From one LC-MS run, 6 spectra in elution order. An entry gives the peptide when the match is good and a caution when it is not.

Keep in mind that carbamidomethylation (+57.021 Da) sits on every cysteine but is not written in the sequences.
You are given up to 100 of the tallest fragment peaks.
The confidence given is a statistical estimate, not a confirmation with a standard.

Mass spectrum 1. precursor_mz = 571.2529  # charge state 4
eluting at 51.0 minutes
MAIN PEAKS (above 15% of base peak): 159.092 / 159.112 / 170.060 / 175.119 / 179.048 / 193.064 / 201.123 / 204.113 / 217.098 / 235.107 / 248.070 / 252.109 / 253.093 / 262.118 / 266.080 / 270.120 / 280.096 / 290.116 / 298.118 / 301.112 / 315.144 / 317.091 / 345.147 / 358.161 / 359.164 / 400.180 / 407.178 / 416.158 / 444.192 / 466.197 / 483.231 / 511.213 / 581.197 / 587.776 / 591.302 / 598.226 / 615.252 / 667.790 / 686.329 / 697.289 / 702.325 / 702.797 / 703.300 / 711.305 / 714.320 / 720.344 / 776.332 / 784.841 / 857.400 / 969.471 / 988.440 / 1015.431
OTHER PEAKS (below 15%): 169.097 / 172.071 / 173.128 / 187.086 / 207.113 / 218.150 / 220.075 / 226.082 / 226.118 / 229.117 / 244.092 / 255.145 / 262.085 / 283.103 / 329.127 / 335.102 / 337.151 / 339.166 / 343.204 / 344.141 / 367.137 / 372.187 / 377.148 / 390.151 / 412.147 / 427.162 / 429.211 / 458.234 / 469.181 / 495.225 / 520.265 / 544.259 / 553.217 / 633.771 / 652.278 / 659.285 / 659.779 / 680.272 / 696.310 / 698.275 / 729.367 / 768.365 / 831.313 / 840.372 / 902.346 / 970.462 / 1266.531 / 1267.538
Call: WQQ[Deamidated]GNVFSCSVMHEALHNH (strong)
Modified residues: deamidation on Q3
Molecular formula: C98H140N30O30S2
Bonds covered: 15 of 18
Annotation: imm. W at 159.09, int. GN at 172.07, int. FS-CO at 207.11, int. FS-H2O at 217.10, int. SC-CO at 220.08, int. FS at 235.11, int. SC at 248.07, y2-H2O+ at 252.11, y2-NH3+ at 253.09, y2+ at 270.12, b2-NH3+ at 298.12, int. Q[Deamidated]GN at 301.11, b2+ at 315.14, int. SCS-H2O at 317.09, int. SCS at 335.10, y3-NH3+ at 390.15, int. Q[Deamidated]GNV at 400.18, y3+ at 407.18, b3-NH3+ at 427.16, b3+ at 444.19, y4+ at 520.27, y9++ at 544.26, y10++ at 587.78, y5+ at 591.30, b5-NH3+ at 598.23, b5+ at 615.25, y11++ at 667.79, a6+ at 686.33, b6-H2O+ at 696.31, b6-NH3+ at 697.29, y6-H2O+ at 702.33, y12-NH3++ at 702.80, y12-NH3++ M+1 at 703.30, y12++ at 711.31, b6+ at 714.32, y6+ at 720.34, y13-NH3++ at 776.33, y13++ at 784.84, y7-NH3+ at 840.37, y7+ at 857.40, y8+ at 988.44

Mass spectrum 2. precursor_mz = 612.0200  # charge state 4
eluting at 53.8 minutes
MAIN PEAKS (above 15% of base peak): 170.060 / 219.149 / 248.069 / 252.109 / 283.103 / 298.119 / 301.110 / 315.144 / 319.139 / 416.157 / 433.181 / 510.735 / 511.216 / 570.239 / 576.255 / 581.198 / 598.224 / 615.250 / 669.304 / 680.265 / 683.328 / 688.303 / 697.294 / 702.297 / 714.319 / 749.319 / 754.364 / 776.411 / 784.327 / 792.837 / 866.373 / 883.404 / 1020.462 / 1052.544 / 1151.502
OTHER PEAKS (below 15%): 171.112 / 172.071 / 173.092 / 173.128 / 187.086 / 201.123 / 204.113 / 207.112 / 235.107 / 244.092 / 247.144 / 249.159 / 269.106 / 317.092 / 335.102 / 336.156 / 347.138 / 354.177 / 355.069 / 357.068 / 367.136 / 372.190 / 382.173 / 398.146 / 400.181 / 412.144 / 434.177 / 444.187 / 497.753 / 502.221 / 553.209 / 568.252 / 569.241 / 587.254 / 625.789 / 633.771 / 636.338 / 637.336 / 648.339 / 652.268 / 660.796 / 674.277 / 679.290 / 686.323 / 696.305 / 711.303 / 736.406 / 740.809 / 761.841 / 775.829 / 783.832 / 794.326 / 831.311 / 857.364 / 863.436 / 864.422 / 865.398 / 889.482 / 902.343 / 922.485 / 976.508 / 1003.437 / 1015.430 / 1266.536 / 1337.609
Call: WQEGNVFSCSVMHEALHNHY (very strong)
Modified residues: only the fixed ones
Molecular formula: C107H149N31O32S2
Bonds covered: 16 of 19
Annotation: int. GN at 172.07, int. FS-CO at 207.11, int. VF-CO at 219.15, int. FS at 235.11, int. VF at 247.14, int. SC at 248.07, int. HN at 252.11, int. MH at 269.11, b2-NH3+ at 298.12, b2+ at 315.14, int. SCS-H2O at 317.09, y2+ at 319.14, int. SCS at 335.10, int. CSV at 347.14, int. MHE at 398.15, int. EGNV at 400.18, y3-NH3+ at 416.16, y3+ at 433.18, b3+ at 444.19, y8-NH3++ at 502.22, y8++ at 510.74, y4-NH3+ at 553.21, y4+ at 570.24, y9++ at 576.26, a5+ at 587.25, b5-NH3+ at 598.22, b5+ at 615.25, y10++ at 625.79, y11-NH3++ at 660.80, y11++ at 669.30, y5+ at 683.33, a6+ at 686.32, b6-H2O+ at 696.31, b6-NH3+ at 697.29, b6+ at 714.32, y12-NH3++ at 740.81, y12++ at 749.32, y6+ at 754.36, y13-H2O++ at 783.83, y13-NH3++ at 784.33, y13++ at 792.84, y14-H2O++ at 857.36, y7-H2O+ at 865.40, y14++ at 866.37, y7+ at 883.40, y8-NH3+ at 1003.44, y8+ at 1020.46, y9+ at 1151.50, y11+ at 1337.61

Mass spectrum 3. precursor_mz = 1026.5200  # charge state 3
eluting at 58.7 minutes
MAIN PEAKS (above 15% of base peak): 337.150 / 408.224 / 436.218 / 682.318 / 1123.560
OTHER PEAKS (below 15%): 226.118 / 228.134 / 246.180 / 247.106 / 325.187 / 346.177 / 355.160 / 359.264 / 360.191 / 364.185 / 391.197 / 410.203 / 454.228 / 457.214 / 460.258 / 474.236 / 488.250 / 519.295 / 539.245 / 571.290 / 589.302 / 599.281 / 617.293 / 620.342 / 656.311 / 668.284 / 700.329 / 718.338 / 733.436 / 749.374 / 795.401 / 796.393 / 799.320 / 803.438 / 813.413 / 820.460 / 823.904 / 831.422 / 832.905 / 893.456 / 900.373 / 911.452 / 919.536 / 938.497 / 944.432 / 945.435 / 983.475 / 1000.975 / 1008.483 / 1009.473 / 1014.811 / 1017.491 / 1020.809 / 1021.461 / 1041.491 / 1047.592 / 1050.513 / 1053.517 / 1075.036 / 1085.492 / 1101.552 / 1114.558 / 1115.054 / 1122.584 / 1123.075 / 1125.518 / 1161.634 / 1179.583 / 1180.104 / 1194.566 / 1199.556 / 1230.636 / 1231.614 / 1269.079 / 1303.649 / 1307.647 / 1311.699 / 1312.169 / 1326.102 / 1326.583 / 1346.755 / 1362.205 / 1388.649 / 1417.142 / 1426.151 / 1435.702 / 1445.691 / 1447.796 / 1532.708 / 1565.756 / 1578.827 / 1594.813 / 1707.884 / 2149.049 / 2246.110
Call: EPQVYTLPPSQEEMTKNQVSLTCLVKG as its M+1 isotope (strong)
Modified residues: only the fixed ones
Molecular formula: C133H218N34O45S2
Bonds covered: 10 of 26
Annotation: int. PQ at 226.12, int. QV at 228.13, int. PQV at 325.19, b3-H2O+ at 337.15, int. VYT-H2O at 346.18, b3+ at 355.16, int. VYT at 364.19, int. QVY at 391.20, int. PPSQ at 410.20, b4-H2O+ at 436.22, b4+ at 454.23, int. TCLV at 474.24, int. PQVY at 488.25, int. PPSQE at 539.25, a5+ at 589.30, b5-H2O+ at 599.28, b5+ at 617.29, int. PPSQEE at 668.28, b6-H2O+ at 700.33, b6+ at 718.34, b7-H2O+ at 813.41, b7+ at 831.42, b8-NH3+ at 911.45, y18-H2O++ at 1017.49, y19++ at 1075.04, y20-H2O++ at 1114.56, y20-NH3++ at 1115.05, y20++ at 1123.56, y21++ at 1180.10, y22++ at 1230.64, y23-NH3++ at 1303.65, y23++ at 1312.17, y12+ at 1346.76, y13+ at 1447.80, y14+ at 1578.83, y15+ at 1707.88, y19+ at 2149.05, y20+ at 2246.11

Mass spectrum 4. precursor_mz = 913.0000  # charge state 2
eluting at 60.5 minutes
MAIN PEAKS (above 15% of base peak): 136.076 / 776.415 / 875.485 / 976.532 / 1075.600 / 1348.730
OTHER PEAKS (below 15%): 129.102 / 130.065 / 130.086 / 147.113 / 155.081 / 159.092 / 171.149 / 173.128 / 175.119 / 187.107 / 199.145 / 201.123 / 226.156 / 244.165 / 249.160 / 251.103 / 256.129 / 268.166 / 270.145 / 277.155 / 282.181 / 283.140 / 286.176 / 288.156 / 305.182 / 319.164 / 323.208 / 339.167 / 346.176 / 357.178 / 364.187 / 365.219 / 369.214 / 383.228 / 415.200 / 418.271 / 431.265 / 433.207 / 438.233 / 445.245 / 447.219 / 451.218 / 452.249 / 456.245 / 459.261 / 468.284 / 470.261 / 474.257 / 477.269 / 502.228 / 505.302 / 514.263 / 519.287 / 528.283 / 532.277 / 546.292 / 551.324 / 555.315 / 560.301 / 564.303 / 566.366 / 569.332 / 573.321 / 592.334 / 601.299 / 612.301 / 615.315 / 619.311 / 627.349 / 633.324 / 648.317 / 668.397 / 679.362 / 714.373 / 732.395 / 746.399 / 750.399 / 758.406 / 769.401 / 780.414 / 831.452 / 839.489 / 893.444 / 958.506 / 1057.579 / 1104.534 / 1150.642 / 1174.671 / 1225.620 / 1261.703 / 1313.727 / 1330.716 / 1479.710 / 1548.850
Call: LYSLSSVVTVPSSSLGTK (very strong)
Modified residues: none
Molecular formula: C81H137N19O28
Bonds covered: 15 of 17
Annotation: y1-H2O+ at 129.10, y1-NH3+ at 130.09, imm. Y at 136.08, y1+ at 147.11, int. VV-CO at 171.15, int. SL-CO at 173.13, int. SV at 187.11, int. VV at 199.15, int. SL at 201.12, a2+ at 249.16, int. YS at 251.10, int. SVV-H2O at 268.17, b2+ at 277.16, int. SVV at 286.18, y3-NH3+ at 288.16, y3+ at 305.18, b3-H2O+ at 346.18, b3+ at 364.19, y4+ at 418.27, int. YSLS at 451.22, b4-H2O+ at 459.26, b4+ at 477.27, y5+ at 505.30, b5-H2O+ at 546.29, b5+ at 564.30, y6+ at 592.33, b6-H2O+ at 633.32, y7+ at 679.36, b7-H2O+ at 732.40, b7+ at 750.40, y8-H2O+ at 758.41, y8+ at 776.42, y9+ at 875.49, y10+ at 976.53, y11-H2O+ at 1057.58, y11+ at 1075.60, y12+ at 1174.67, y13+ at 1261.70, y14-H2O+ at 1330.72, y14+ at 1348.73, y16+ at 1548.85

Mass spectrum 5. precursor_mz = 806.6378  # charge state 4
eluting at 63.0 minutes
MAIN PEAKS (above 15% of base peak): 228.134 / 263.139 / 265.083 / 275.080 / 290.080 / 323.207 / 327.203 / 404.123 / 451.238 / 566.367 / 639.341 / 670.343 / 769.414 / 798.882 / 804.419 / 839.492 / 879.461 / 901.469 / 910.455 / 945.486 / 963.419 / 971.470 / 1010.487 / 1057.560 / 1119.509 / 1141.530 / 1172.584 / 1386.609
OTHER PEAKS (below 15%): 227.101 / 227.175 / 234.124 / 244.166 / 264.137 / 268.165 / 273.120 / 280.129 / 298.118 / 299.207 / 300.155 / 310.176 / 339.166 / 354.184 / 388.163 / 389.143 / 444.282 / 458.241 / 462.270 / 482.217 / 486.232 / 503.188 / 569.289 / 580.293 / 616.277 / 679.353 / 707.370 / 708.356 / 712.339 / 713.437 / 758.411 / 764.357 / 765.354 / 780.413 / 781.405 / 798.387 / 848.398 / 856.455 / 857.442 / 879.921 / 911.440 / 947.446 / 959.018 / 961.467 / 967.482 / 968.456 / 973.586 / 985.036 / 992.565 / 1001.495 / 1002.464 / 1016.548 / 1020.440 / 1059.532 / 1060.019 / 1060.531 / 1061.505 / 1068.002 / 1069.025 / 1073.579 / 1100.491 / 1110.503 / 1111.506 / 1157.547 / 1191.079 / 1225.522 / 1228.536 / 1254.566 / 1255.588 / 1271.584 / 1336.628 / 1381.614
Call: NLVINCEVFDPQEHENIN[Deamidated]GVPPHLGHPF (very strong)
Modified residues: deamidation on N18
Molecular formula: C144H211N39O44S
Bonds covered: 14 of 27
Annotation: b2+ at 228.13, y2+ at 263.14, a3+ at 299.21, b3-NH3+ at 310.18, b3+ at 327.20, y6++ at 354.18, int. INC at 388.16, int. NCE at 404.12, y8++ at 451.24, int. PPHLGH at 639.34, y6+ at 707.37, y19+++ at 712.34, y7+ at 804.42, b14++ at 848.40, y8+ at 901.47, y18++ at 1010.49, y10+ at 1057.56, y19++ at 1068.00, y20++ at 1141.53, y11+ at 1172.58, y21++ at 1191.08, y22++ at 1255.59

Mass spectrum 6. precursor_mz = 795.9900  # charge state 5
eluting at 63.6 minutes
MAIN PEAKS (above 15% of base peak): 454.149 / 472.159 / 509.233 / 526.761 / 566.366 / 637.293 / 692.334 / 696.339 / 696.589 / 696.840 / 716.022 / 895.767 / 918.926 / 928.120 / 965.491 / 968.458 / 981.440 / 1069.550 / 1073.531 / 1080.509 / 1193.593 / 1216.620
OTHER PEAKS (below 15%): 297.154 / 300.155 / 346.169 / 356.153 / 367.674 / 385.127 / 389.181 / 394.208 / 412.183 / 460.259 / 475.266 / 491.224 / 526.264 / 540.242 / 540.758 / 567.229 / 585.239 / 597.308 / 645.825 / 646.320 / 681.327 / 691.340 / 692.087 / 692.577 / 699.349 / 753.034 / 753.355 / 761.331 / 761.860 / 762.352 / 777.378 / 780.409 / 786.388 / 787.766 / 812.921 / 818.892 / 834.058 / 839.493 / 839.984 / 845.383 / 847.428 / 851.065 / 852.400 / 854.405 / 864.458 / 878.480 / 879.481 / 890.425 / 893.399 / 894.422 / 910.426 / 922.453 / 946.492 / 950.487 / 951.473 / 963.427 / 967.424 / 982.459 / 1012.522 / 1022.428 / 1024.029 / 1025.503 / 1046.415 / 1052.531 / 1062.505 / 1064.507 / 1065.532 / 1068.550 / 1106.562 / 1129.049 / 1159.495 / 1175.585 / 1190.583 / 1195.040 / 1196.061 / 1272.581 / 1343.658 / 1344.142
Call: LDGSEVGHWVLPPAQDQPLVEANHLLHESDTDKDGR as its M+1 isotope (moderate) / LDGSEVGHWVLPPAQDQ[Deamidated]PLVEANHLLHESDTDKDGR (very weak) / LDGSEVGHWVLPPAQ[Deamidated]DQPLVEANHLLHESDTDKDGR (very weak)
Annotation under the best match: int. PAQ at 297.15, int. VEA at 300.16, y6++ at 346.17, b8-H2O++ at 389.18, int. PPAQ at 394.21, int. PAQD at 412.18, y4+ at 475.27, b9++ at 491.22, int. PPAQD at 509.23, int. PAQDQ at 540.24, b10++ at 540.76, b11++ at 597.31, int. PPAQDQ at 637.29, b12++ at 645.83, y6+ at 691.34, y19+++ at 716.02, y13-NH3++ at 753.36, y13++ at 761.86, y14++ at 818.89, y15++ at 854.41, y8+ at 893.40, y24+++ at 895.77, y16-NH3++ at 910.43, y16++ at 918.93, y25+++ at 928.12, b9-H2O+ at 963.43, y17++ at 968.46, b9+ at 981.44, y9+ at 1022.43, b10-H2O+ at 1062.51, y19-H2O++ at 1064.51, y19++ at 1073.53, b10+ at 1080.51, y29+++ at 1106.56, y20-NH3++ at 1129.05, y10+ at 1159.50, b11-H2O+ at 1175.59, b11+ at 1193.59, y11+ at 1272.58, b25-NH3++ at 1343.66

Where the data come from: Species sampled: Homo sapiens. Experimental condition: material: serum antibodies; clinical group: pemphigus; extract: desmoglein affinity-purified (bound) fraction; method: LC-MS/MS, Q Exactive Plus. The experiment used HCD for fragmentation.